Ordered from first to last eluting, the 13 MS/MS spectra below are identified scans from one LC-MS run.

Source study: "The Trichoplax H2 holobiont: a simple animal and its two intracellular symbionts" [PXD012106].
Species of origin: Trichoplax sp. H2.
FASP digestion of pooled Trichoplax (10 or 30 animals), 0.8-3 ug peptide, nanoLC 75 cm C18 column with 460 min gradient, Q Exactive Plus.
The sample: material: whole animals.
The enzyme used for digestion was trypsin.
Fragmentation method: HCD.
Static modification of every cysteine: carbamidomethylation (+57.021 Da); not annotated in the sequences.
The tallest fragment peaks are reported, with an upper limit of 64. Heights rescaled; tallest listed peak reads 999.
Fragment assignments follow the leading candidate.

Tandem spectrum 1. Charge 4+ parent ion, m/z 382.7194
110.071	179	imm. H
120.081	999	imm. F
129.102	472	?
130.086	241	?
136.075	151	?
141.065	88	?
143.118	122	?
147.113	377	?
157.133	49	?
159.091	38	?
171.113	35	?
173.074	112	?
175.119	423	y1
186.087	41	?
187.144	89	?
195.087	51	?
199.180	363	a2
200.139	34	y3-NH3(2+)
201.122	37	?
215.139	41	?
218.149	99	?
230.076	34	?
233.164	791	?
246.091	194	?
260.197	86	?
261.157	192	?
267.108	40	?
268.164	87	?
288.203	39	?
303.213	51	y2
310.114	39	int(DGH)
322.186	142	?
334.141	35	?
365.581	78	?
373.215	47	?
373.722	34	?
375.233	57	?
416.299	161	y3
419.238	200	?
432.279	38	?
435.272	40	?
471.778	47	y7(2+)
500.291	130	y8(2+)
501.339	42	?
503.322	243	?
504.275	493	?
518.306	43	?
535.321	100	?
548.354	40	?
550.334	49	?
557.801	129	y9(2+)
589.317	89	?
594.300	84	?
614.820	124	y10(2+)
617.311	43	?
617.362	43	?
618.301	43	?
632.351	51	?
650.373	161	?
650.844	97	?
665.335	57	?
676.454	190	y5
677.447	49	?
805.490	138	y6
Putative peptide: LIANDGHEFIIKR with an M+2 precursor
Est. probability: 0.99
Molecular formula: C69H112N20O19 | Bond coverage: 9 of 12 | Neutral mass: 1526.848 Da (M+2 peak)

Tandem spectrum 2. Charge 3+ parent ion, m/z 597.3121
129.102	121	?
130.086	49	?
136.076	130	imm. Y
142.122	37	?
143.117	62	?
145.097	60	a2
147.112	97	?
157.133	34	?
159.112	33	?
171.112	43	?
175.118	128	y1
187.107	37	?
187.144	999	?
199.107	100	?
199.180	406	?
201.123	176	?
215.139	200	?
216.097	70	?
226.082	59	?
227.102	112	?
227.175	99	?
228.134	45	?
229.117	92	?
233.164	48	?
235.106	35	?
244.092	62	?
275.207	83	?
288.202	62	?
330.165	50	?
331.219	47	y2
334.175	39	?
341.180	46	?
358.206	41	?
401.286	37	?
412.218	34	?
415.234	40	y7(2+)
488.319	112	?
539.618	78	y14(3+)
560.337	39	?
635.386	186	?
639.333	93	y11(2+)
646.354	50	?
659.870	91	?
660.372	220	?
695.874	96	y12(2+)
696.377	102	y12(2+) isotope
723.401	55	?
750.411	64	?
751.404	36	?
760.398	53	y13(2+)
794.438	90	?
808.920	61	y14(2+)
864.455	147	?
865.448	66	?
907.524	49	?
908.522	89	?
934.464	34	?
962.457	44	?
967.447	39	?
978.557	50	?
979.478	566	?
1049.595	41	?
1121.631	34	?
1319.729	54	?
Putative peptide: TAPEIGYLDVIGNDRR with an M+1 precursor
Est. probability: 0.90
Molecular formula: C77H125N23O26 | Bond coverage: 7 of 15 | Neutral mass: 1788.914 Da (M+1 peak)

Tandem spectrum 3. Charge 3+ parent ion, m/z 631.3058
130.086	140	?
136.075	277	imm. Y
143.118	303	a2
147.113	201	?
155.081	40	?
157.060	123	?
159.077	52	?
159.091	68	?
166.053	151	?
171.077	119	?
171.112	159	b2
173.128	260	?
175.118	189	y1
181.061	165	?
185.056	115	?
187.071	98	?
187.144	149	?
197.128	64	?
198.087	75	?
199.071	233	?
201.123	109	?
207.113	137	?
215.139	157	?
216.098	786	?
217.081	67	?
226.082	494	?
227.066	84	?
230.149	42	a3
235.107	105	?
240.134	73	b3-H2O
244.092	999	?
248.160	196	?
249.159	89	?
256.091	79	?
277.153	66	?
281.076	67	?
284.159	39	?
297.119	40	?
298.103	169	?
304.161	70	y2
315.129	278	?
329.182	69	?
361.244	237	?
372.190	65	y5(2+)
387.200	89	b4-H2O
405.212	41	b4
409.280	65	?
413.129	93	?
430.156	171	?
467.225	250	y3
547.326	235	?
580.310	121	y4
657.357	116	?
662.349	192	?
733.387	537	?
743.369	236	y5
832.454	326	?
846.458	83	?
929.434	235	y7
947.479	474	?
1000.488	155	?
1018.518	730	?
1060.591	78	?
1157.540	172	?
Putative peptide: AVSFVGSDQAGEYIYER with an M+1 precursor
Est. probability: 0.90
Molecular formula: C84H123N21O29 | Bond coverage: 8 of 16 | Neutral mass: 1890.896 Da (M+1 peak)

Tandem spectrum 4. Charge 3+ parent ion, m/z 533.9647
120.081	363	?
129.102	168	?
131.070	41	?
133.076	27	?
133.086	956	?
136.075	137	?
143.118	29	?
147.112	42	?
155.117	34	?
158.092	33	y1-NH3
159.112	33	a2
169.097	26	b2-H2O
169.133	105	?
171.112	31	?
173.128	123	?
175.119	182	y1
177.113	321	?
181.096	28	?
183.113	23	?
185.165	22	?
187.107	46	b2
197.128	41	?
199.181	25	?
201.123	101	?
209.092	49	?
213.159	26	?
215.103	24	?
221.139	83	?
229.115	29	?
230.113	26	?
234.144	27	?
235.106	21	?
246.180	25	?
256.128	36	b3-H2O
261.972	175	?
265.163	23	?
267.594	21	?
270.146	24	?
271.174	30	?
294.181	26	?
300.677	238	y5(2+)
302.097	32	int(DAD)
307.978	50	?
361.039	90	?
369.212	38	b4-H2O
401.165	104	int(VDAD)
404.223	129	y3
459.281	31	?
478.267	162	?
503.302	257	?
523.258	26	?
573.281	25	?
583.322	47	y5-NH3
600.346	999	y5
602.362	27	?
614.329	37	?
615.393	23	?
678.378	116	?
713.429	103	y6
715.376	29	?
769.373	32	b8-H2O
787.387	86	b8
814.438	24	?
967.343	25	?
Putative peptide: VSSIVDADVLPVTQR with an M+1 precursor
Est. probability: 0.99
Molecular formula: C69H119N19O24 | Bond coverage: 6 of 14 | Neutral mass: 1598.872 Da (M+1 peak)

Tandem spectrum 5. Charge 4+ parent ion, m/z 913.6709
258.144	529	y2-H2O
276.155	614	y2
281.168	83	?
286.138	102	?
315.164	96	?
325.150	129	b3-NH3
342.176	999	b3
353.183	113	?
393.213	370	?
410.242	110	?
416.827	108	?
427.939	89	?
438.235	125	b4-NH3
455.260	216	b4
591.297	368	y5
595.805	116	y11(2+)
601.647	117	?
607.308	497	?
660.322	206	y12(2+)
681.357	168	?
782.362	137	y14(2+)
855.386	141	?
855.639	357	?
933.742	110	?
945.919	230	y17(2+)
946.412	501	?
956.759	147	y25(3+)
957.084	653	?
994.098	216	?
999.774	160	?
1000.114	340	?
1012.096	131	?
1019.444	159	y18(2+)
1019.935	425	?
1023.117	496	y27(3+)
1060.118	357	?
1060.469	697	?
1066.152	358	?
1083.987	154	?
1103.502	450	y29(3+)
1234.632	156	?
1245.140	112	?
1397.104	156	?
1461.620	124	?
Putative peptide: VNQLQAQANELCDKFPDDEDEIRAGSDSLDEK with an M+2 precursor
Est. probability: 0.85
Molecular formula: C150H237N43O61S | Bond coverage: 11 of 31 | Neutral mass: 3650.654 Da (M+2 peak)

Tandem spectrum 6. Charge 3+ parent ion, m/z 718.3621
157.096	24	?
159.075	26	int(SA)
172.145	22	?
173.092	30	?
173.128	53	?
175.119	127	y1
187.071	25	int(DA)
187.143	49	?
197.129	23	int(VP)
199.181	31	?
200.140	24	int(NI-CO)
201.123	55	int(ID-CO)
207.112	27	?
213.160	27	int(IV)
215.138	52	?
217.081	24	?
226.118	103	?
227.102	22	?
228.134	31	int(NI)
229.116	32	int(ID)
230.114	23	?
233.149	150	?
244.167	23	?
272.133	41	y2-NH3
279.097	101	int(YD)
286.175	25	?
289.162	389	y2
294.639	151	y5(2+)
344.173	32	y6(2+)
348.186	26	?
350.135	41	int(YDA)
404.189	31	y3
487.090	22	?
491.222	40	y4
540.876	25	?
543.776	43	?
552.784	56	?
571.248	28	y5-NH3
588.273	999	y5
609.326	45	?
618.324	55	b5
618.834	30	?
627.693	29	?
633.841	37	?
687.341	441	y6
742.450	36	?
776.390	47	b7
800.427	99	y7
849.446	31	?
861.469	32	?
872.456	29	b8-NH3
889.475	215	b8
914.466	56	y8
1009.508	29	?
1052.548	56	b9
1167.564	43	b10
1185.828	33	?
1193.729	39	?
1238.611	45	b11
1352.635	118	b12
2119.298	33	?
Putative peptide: KFNIDSALYDANIVPSDNR with an M+1 precursor
Est. probability: 0.99
Molecular formula: C94H146N26O32 | Bond coverage: 13 of 18 | Neutral mass: 2152.064 Da (M+1 peak)

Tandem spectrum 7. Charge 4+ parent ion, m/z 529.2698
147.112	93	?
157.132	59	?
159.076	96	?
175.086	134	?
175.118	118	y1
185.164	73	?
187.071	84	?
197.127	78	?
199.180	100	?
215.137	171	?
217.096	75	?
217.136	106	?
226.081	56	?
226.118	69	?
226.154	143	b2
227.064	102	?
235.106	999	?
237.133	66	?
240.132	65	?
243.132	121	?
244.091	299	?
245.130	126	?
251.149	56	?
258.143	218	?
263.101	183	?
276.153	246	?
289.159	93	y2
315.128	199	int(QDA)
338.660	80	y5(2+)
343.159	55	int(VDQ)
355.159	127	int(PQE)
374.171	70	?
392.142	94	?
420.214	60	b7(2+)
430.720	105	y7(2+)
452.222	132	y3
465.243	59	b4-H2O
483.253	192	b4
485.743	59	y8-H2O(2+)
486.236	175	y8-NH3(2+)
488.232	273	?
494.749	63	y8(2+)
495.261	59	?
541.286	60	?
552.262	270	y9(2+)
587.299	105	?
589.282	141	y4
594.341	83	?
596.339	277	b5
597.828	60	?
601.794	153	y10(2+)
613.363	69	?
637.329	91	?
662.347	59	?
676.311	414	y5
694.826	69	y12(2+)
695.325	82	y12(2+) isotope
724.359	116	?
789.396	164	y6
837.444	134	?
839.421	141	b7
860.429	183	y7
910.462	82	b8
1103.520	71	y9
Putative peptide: KPQEIQDAVDQALSHYNR with an M+2 precursor
Est. probability: 0.99
Molecular formula: C90H142N28O31 | Bond coverage: 15 of 17 | Neutral mass: 2113.050 Da (M+2 peak)

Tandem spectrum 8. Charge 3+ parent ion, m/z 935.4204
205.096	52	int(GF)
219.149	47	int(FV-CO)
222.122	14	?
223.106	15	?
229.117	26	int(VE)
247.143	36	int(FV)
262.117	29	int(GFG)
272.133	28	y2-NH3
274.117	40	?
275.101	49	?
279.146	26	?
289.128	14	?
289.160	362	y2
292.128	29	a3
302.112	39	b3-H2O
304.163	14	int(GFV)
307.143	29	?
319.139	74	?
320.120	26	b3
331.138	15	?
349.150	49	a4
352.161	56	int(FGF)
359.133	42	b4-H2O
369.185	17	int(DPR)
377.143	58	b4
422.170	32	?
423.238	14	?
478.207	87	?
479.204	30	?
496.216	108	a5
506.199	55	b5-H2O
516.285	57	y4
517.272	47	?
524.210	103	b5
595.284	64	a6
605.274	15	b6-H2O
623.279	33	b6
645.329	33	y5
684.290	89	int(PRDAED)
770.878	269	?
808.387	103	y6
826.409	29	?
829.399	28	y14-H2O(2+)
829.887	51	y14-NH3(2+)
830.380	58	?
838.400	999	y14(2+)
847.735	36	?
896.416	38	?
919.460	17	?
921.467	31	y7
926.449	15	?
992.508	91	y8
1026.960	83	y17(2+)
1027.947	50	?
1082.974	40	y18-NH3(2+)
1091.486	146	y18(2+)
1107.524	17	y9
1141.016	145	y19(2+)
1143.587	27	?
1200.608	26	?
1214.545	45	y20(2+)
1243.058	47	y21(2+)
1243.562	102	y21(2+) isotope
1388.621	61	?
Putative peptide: N[Deamidated]GFGFVEFDDPRDAEDAIYELNNR
Est. probability: 0.98
Molecular formula: C123H174N32O44 | Bond coverage: 13 of 23 | Neutral mass: 2803.239 Da

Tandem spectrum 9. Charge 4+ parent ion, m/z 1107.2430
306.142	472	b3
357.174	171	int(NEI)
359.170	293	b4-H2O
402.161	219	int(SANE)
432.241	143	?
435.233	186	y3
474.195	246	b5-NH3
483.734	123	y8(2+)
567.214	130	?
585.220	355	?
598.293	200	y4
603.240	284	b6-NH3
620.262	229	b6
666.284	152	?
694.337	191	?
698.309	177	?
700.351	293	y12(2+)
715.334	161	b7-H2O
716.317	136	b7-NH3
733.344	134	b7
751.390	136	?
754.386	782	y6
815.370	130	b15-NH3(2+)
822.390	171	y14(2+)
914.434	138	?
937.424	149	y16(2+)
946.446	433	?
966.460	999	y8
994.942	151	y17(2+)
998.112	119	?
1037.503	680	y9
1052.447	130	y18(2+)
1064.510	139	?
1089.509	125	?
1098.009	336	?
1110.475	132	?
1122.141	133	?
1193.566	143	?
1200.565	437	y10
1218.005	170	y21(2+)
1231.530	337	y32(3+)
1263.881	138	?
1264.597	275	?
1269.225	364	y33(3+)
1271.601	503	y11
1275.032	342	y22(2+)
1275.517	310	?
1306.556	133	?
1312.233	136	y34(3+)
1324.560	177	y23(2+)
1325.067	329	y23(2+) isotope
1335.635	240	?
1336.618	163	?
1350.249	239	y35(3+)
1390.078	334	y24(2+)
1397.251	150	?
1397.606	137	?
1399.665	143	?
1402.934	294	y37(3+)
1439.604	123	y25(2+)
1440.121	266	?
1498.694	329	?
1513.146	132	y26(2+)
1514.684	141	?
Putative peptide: FASANEISELSNHFVMVNSEDDDETEDKAYAPDGVYYPR with an M+1 precursor
Est. probability: 0.95
Molecular formula: C192H278N48O71S | Bond coverage: 24 of 38 | Neutral mass: 4424.943 Da (M+1 peak)

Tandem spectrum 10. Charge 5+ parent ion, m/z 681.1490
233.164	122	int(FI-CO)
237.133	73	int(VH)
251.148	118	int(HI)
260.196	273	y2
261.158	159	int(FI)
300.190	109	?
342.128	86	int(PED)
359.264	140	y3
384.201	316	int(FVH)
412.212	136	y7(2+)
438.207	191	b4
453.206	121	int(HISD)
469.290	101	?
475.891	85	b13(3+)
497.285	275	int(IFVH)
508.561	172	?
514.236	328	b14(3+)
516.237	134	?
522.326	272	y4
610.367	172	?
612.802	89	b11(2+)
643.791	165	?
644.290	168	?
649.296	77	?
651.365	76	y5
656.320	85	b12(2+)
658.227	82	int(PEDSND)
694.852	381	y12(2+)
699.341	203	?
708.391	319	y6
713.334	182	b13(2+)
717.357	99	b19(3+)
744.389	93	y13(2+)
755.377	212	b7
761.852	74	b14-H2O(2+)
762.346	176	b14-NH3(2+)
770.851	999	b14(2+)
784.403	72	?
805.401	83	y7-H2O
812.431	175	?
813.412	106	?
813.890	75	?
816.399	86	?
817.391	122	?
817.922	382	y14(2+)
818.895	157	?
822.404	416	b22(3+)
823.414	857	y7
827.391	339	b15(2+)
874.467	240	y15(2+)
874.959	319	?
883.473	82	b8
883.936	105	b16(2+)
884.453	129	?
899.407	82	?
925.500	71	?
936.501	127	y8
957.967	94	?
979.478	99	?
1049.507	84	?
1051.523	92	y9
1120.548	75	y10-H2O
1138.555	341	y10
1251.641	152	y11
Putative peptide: DKGHGFIKPEDSNDLIFVHISDIN[Deamidated]GEYVLK with an M+1 precursor
Est. probability: 0.90
Molecular formula: C154H234N38O49 | Bond coverage: 21 of 29 | Neutral mass: 3400.709 Da (M+1 peak)

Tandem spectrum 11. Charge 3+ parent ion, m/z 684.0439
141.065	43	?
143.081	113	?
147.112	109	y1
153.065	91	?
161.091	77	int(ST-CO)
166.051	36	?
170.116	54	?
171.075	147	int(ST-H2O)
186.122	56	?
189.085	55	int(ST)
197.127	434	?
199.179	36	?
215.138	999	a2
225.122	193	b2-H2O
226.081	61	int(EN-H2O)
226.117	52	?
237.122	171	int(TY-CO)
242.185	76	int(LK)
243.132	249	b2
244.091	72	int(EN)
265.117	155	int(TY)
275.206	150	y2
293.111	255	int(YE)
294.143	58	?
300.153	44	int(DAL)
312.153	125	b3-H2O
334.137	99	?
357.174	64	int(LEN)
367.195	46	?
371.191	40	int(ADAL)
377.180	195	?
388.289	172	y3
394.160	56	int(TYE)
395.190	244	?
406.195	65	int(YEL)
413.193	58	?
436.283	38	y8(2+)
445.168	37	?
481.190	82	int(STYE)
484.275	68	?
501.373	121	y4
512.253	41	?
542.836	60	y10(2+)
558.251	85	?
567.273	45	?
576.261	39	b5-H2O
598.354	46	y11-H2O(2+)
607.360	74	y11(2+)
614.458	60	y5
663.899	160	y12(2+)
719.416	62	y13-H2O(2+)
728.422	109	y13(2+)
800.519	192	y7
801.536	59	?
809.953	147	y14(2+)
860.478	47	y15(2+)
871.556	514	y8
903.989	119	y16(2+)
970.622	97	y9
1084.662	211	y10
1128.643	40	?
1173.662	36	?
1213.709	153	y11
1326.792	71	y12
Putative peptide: ELSTYELENVADALILKK with an M+1 precursor
Est. probability: 0.99
Molecular formula: C92H153N21O31 | Bond coverage: 15 of 17 | Neutral mass: 2049.110 Da (M+1 peak)

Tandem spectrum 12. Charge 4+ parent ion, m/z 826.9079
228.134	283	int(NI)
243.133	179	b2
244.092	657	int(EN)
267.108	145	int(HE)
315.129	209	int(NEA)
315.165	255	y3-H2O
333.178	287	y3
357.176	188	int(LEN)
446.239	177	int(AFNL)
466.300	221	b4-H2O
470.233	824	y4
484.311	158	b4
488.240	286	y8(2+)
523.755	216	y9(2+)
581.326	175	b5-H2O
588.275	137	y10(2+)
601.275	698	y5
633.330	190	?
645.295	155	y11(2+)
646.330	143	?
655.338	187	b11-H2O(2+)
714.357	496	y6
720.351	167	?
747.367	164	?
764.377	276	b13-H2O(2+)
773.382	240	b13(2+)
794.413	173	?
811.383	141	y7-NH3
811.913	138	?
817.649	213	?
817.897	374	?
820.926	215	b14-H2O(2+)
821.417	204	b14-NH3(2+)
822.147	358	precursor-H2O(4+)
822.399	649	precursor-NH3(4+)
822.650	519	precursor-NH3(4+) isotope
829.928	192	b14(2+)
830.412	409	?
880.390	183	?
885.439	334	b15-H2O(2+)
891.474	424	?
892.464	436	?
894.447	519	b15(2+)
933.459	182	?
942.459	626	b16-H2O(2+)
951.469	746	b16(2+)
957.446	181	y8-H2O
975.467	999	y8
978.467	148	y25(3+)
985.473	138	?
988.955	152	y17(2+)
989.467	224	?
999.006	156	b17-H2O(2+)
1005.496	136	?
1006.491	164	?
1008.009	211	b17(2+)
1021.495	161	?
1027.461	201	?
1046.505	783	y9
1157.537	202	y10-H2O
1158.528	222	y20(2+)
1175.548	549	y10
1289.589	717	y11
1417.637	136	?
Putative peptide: ELKLDEFITHTMSLENINEAFNLMHEGK with an M+1 precursor
Est. probability: 0.99
Molecular formula: C145H227N37O47S2 | Bond coverage: 17 of 27 | Neutral mass: 3303.602 Da (M+1 peak)

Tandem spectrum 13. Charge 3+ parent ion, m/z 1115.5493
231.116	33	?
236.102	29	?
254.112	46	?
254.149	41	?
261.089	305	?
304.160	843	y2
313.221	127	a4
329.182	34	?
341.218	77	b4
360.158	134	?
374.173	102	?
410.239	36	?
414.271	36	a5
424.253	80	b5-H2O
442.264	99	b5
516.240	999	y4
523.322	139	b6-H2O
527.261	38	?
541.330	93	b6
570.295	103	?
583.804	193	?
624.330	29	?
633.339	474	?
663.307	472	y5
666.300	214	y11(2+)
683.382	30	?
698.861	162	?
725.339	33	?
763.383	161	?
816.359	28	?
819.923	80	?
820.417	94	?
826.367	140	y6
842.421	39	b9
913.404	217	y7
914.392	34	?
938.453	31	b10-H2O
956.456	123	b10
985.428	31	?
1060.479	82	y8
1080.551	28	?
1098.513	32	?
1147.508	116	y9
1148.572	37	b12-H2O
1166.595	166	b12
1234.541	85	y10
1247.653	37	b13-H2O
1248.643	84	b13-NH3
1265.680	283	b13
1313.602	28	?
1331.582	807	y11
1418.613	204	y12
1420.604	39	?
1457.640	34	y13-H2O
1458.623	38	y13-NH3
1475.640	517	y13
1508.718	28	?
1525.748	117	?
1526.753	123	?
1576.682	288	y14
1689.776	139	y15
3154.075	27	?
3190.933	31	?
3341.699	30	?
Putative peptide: GIGLTVDADNPLVM[Oxidation]EILTGSPSSFSYFPDER with an M+1 precursor
Est. probability: 0.90
Molecular formula: C148H227N35O51S | Bond coverage: 20 of 30 | Neutral mass: 3343.626 Da (M+1 peak)